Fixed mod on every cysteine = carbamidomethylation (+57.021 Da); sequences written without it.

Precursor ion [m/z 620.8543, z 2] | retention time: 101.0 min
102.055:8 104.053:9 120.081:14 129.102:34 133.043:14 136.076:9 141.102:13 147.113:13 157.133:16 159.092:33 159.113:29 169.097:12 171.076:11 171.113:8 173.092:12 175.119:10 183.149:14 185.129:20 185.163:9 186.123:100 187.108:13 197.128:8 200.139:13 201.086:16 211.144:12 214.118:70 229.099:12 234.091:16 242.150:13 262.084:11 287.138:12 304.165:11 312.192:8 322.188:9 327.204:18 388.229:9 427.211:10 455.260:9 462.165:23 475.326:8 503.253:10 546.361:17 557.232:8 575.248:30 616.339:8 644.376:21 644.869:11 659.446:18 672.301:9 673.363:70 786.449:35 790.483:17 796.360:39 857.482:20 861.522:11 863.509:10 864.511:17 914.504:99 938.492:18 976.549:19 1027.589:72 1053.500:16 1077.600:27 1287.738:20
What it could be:
1. NVLGALGLDVNR	0.99
Elemental formula: C53H93N17O17
Calculated mass: 1239.6935 Da
Precursor mass error: +0.4 ppm
Explained intensity: 45%
Measured neutral mass: 1239.694 Da
Fragment ions:
m/z 157.133: internal AL-CO
m/z 171.113: internal LG
m/z 175.119: y1
m/z 185.129: internal AL
m/z 186.123: a2
m/z 214.118: b2
m/z 242.150: internal LGA
m/z 327.204: b3
m/z 388.229: y3
m/z 455.260: b5
m/z 503.253: y4
m/z 616.339: y5
m/z 673.363: y6
m/z 786.449: y7
m/z 857.482: y8
m/z 914.504: y9
m/z 1027.589: y10
Looks chimeric with: CTAEIPLTDAMIASLKK (3+), giving y1 147.113, b2 262.084, b4 462.165, y4 475.326, y5 546.361, b5 575.248, y6 659.446, b6 672.301, y7 790.483, y8 861.522, y9 976.549, y10 1077.600, y12 1287.738

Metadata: The proteins underwent trypsin digestion. Spectra were recorded on Orbitrap Exploris 480 using HCD fragmentation.